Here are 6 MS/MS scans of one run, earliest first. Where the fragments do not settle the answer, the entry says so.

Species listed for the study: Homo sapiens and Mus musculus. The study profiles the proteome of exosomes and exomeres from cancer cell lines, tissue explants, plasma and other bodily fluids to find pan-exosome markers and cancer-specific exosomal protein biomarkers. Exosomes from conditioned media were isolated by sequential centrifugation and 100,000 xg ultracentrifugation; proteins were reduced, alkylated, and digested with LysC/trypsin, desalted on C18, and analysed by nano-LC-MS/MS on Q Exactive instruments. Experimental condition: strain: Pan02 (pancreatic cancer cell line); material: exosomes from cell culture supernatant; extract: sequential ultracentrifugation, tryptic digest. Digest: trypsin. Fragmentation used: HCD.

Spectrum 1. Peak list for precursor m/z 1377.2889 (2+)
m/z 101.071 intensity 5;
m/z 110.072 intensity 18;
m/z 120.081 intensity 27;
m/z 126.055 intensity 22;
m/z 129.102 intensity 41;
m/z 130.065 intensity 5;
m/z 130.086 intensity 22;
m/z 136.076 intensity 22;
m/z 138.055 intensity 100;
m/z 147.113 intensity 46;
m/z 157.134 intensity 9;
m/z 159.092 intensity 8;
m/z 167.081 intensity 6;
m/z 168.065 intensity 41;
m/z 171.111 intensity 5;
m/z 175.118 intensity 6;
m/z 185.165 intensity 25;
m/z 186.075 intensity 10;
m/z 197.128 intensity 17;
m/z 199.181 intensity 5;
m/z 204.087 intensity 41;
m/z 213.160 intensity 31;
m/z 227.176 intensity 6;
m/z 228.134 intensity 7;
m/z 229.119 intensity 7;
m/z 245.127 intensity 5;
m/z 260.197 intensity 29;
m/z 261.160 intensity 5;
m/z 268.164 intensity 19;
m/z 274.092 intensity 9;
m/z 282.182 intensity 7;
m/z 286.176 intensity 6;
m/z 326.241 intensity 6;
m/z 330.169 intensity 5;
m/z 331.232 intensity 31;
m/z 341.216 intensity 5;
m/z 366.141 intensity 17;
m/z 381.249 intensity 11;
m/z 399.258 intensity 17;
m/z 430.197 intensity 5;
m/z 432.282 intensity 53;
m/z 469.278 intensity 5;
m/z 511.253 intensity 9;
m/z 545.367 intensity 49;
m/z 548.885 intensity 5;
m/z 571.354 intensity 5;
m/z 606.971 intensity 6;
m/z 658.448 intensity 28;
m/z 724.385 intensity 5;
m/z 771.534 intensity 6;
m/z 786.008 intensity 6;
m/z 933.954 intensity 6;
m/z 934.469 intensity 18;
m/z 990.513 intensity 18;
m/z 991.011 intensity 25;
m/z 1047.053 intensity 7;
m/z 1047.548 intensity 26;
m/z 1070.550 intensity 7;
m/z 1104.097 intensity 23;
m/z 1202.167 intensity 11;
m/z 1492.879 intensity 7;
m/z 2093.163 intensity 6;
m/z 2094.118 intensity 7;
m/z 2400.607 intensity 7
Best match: IVLDN(+0.98)SVFSEHRNLQNLLILTAIK at M+2 (about even); else IVLDNSVFSEHRN(+0.98)LQNLLILTAIK at M+2 (less likely); else IVLDNSVFSEHRNLQ(+0.98)NLLILTAIK at M+2 (less likely); else IVLDNSVFSEHRNLQN(+0.98)LLILTAIK at M+2 (less likely)
Explained peaks (top candidate): y1+ (147.113), y2+ (260.197), y3+ (331.232), y4+ (432.282), y5+ (545.367), y6+ (658.448), y7+ (771.534), b2+ (213.160), b3+ (326.241), b16++ (934.469), b17++ (991.011), b18+ (2094.118), b18++ (1047.548), b19++ (1104.097), y1-H2O+ (129.102), y1-NH3+ (130.086), b7-H2O+ (724.385), b21-H2O++ (1202.167), a2+ (185.165), internal-LL-CO (199.181), internal-LL (227.176), internal-NL (228.134), internal-LD (229.119), internal-LTA-H2O (268.164), internal-LTA (286.176), internal-NLL (341.216), internal-ILTA (399.258), internal-LQNL (469.278), imm(Q) (101.071), imm(H) (110.072), imm(F) (120.081)

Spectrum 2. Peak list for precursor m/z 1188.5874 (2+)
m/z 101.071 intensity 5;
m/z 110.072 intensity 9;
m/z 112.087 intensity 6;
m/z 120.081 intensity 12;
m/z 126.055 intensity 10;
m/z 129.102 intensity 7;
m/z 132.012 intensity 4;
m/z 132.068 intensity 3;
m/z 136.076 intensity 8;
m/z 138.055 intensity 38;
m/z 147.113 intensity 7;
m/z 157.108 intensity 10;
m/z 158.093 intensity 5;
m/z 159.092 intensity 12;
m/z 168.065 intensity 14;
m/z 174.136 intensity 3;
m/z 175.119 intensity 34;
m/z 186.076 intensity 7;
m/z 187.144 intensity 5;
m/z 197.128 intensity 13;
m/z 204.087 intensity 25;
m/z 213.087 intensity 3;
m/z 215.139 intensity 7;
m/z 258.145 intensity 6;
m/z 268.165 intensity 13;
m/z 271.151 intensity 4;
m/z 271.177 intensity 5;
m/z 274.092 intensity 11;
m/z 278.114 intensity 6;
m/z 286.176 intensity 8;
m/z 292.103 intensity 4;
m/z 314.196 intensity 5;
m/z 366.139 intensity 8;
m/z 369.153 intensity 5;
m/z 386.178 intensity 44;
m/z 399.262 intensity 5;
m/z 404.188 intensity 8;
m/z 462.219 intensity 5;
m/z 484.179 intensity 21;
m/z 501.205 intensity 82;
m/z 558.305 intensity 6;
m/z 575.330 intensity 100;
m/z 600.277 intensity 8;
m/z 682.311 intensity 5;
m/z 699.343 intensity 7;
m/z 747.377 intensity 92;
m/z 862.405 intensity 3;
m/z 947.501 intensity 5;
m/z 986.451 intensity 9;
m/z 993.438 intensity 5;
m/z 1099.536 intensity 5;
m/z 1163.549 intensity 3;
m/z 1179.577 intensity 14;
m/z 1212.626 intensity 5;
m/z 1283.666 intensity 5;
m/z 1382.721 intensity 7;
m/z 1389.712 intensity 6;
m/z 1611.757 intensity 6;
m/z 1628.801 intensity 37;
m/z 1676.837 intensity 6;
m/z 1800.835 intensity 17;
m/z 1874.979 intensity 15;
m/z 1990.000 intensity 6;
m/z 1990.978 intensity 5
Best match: RNDDVVASELLAVMDGDWTLR at M+1 (almost certain)
Explained peaks: y1+ (175.119), y4+ (575.330), y6+ (747.377), y7+ (862.405), y8+ (993.438), y10+ (1163.549), y12+ (1389.712), y15+ (1676.837), y17+ (1874.979), y18+ (1990.000), b2+ (271.151), b3+ (386.178), b4+ (501.205), b5+ (600.277), b6+ (699.343), b9+ (986.451), b10+ (1099.536), b11+ (1212.626), b12+ (1283.666), b13+ (1382.721), b15+ (1628.801), b17+ (1800.835), y1-H2O+ (157.108), y1-NH3+ (158.093), y2-NH3+ (271.177), y4-NH3+ (558.305), b3-NH3+ (369.153), b4-NH3+ (484.179), b6-NH3+ (682.311), b15-NH3+ (1611.757), parent-NH3++ (1179.577), internal-TL-CO (187.144), internal-TL-H2O (197.128), internal-TL (215.139), internal-VAS (258.145), imm(R-NH3) (112.087), imm(W) (159.092)

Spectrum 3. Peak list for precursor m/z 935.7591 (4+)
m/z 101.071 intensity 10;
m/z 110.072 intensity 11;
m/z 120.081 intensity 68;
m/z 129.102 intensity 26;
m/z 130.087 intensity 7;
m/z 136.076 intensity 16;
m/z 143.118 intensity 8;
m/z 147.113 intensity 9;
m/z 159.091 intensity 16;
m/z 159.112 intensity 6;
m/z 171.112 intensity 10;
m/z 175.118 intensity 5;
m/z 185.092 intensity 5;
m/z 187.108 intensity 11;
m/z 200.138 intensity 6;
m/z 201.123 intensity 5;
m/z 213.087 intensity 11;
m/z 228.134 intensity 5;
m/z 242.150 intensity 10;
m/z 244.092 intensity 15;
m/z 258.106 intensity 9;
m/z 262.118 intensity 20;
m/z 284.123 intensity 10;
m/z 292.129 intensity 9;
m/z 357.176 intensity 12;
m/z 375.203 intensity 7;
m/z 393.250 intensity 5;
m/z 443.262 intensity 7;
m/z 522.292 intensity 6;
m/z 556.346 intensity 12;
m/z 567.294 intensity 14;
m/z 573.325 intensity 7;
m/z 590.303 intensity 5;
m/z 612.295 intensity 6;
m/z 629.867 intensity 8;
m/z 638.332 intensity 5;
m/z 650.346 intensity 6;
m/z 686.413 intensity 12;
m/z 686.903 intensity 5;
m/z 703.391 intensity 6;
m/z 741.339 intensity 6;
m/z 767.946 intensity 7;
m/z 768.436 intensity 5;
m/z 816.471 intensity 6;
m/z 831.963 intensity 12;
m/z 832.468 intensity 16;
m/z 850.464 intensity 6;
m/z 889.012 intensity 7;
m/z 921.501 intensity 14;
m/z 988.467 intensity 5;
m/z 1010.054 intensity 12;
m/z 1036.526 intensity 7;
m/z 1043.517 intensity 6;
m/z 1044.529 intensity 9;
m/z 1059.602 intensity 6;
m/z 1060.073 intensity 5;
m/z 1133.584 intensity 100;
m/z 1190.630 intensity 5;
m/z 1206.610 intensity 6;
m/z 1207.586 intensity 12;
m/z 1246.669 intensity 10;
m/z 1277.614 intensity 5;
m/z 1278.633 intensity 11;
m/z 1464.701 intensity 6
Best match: VASGKLPINHQIIYQLQDVFN(+0.98)LLPDASLQEFVK at M+1 (about even); else VASGKLPINHQIIYQLQDVFNLLPDASLQEFVK at M+2 (less likely); else VASGKLPINHQIIYQ(+0.98)LQDVFNLLPDASLQEFVK at M+1 (less likely)
Explained peaks (top candidate): y1+ (147.113), y3+ (393.250), y4+ (522.292), y5+ (650.346), y7+ (850.464), y8+ (921.501), y9+ (1036.526), y10+ (1133.584), y10++ (567.294), y11+ (1246.669), b2+ (171.112), b5+ (443.262), b6+ (556.346), b11++ (573.325), b12++ (629.867), b13++ (686.413), b14++ (767.946), b15++ (831.963), b18++ (1010.054), b19++ (1059.602), b21++ (1190.630), y1-H2O+ (129.102), y1-NH3+ (130.087), y7-H2O+ (832.468), a2+ (143.118), internal-PD-CO (185.092), internal-IN-CO (200.138), internal-SL (201.123), internal-PD (213.087), internal-IN (228.134), internal-QI (242.150), internal-QD (244.092), internal-QE (258.106), internal-PDA (284.123), internal-YQ (292.129), internal-LQD (357.176), internal-PINHQ (590.303), internal-PDASLQ (612.295), internal-PINHQI (703.391), imm(Q) (101.071), imm(H) (110.072), imm(F) (120.081), imm(Y) (136.076)

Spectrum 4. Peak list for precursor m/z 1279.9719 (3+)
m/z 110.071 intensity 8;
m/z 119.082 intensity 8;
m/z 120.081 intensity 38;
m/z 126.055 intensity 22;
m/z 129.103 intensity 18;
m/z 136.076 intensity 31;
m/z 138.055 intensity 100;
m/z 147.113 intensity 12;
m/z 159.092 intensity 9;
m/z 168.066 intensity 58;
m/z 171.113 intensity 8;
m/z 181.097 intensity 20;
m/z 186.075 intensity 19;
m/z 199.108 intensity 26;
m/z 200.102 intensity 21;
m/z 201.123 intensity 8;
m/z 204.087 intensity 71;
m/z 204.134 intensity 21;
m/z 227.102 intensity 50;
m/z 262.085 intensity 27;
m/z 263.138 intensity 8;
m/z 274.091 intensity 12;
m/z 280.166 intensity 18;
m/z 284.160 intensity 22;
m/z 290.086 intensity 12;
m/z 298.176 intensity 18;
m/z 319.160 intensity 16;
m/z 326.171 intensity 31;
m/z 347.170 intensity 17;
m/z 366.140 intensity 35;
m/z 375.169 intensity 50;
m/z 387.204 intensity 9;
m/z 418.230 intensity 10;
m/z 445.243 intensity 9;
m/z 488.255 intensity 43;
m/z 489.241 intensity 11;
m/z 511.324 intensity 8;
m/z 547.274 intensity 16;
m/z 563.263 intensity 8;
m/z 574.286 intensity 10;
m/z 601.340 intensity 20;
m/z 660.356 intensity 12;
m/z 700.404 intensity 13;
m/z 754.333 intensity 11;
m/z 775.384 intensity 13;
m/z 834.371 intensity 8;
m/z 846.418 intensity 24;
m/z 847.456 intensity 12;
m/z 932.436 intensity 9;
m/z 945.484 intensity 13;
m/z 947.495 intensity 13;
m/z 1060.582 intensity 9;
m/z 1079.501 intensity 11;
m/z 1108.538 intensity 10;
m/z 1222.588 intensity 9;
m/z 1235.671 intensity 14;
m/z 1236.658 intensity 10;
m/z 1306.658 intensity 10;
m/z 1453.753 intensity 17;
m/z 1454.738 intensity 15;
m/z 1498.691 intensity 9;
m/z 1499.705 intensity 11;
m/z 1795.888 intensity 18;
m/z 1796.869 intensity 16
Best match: TC(+57.02)LLIVFSKDEFPEVYVPTVFENYVADIEVDGK at M+2 (almost certain)
Explained peaks: y1+ (147.113), y2+ (204.134), y3+ (319.160), y4+ (418.230), y5+ (547.274), y6+ (660.356), y7+ (775.384), y8+ (846.418), y9+ (945.484), y10+ (1108.538), y11+ (1222.588), y13+ (1498.691), y16+ (1795.888), b2+ (262.085), b3+ (375.169), b4+ (488.255), b5+ (601.340), b6+ (700.404), b11+ (1306.658), b12+ (1453.753), y1-H2O+ (129.103), a3+ (347.170), internal-VPT-H2O (280.166), internal-VPT (298.176), internal-PEV (326.171), internal-C(+57.02)LL (387.204), internal-PTVF (445.243), internal-PTVFE (574.286), imm(F) (120.081), imm(Y) (136.076), y13+ iso1 (1499.705)

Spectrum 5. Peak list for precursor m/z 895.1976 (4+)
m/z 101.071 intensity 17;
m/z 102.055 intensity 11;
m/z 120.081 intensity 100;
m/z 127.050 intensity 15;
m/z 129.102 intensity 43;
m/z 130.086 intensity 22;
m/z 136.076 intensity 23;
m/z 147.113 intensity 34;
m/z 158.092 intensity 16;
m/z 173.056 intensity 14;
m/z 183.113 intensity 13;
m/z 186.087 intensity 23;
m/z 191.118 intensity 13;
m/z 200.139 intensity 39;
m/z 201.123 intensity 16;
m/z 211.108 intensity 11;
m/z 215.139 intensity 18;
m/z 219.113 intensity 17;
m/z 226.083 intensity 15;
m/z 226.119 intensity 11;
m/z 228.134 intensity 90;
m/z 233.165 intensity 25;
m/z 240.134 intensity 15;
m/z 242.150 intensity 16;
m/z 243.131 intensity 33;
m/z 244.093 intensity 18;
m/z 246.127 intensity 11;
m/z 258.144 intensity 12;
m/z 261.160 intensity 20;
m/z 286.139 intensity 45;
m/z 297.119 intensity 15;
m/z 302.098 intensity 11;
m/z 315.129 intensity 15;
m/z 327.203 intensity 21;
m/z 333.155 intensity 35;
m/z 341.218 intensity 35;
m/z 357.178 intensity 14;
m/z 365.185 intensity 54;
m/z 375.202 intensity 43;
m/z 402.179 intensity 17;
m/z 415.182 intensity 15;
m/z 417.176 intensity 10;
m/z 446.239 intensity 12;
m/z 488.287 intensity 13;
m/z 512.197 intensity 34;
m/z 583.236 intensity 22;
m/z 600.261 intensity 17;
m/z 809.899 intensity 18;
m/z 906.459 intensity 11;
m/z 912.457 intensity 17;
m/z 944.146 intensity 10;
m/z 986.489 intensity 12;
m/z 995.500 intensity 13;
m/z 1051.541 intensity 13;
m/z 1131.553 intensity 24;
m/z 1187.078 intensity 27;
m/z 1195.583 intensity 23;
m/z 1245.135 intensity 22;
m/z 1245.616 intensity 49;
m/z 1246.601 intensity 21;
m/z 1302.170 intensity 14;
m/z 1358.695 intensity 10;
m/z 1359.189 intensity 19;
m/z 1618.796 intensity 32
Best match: GDLENAFLNLVQC(+57.02)IQNKPLYFADRLYDSMK at M+2 (highly likely)
Explained peaks: y1+ (147.113), y3+ (365.185), y7+ (912.457), y13+ (1618.796), y13++ (809.899), y17++ (1051.541), y18++ (1131.553), y19++ (1195.583), b2+ (173.056), b3+ (286.139), b4+ (415.182), b6+ (600.261), y1-H2O+ (129.102), y1-NH3+ (130.086), y16-NH3++ (986.489), y19-NH3++ (1187.078), b5-NH3+ (512.197), b6-NH3+ (583.236), a3+ (258.144), internal-NA-CO (158.092), internal-NA (186.087), internal-AF-CO (191.118), internal-LN-CO (200.139), internal-LE-CO (215.139), internal-AF (219.113), internal-EN-H2O (226.083), internal-LN (228.134), internal-FL-CO (233.165), internal-IQ (242.150), internal-LE (243.131), internal-EN (244.093), internal-FL (261.160), internal-ENA-H2O (297.119), internal-ENA (315.129), internal-NLV (327.203), internal-NAF (333.155), internal-LNL (341.218), internal-LEN (357.178), internal-FLN (375.202), internal-QC(+57.02)I (402.179), internal-NAFL (446.239), internal-FLNL (488.287), imm(Q) (101.071), imm(E) (102.055), imm(F) (120.081), imm(Y) (136.076)

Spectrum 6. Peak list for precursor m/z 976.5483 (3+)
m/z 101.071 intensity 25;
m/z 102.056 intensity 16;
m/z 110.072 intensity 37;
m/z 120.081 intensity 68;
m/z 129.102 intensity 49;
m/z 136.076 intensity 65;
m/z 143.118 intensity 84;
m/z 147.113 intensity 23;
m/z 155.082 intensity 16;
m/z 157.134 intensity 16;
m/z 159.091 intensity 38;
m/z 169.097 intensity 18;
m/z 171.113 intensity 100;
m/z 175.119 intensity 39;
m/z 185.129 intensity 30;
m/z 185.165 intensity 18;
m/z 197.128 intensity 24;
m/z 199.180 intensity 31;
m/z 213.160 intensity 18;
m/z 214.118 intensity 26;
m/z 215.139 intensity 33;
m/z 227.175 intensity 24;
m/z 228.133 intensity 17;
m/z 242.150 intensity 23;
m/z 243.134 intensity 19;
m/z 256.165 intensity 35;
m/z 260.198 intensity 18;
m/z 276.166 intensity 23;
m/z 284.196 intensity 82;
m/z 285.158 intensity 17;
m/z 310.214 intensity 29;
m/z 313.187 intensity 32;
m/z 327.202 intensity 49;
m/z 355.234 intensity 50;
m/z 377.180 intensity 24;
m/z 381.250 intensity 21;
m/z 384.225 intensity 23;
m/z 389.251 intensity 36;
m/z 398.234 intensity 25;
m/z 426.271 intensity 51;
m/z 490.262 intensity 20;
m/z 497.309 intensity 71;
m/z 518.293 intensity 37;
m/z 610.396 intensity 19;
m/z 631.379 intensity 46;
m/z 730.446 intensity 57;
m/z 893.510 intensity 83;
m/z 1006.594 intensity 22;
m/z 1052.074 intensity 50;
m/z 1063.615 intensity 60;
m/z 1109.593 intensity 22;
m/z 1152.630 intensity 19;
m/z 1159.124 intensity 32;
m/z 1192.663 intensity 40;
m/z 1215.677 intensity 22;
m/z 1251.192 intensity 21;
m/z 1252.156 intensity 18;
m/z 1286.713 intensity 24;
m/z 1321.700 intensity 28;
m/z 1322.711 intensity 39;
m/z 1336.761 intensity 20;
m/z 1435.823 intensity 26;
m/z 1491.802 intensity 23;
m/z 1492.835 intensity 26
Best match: AVLAAAIVDGDRIAVGLEEGLYVIELTR at M+1 (almost certain)
Explained peaks: y1+ (175.119), y2+ (276.166), y3+ (389.251), y4+ (518.293), y5+ (631.379), y6+ (730.446), y7+ (893.510), y8+ (1006.594), y9+ (1063.615), y10+ (1192.663), y11+ (1321.700), y13+ (1491.802), y19++ (1052.074), y20++ (1109.593), y21++ (1159.124), y22++ (1215.677), y23++ (1251.192), y24++ (1286.713), b2+ (171.113), b3+ (284.196), b4+ (355.234), b5+ (426.271), b6+ (497.309), b7+ (610.396), b12+ (1152.630), b14+ (1336.761), b15+ (1435.823), b16+ (1492.835), a2+ (143.118), internal-LA-CO (157.134), internal-LA (185.129), internal-VL-CO (185.165), internal-LT-H2O (197.128), internal-VL (213.160), internal-AAA (214.118), internal-LT (215.139), internal-AVG (228.133), internal-LE (243.134), internal-LAA (256.165), internal-LAAA (327.202), imm(E) (102.056), imm(Y) (136.076), y11+ iso1 (1322.711)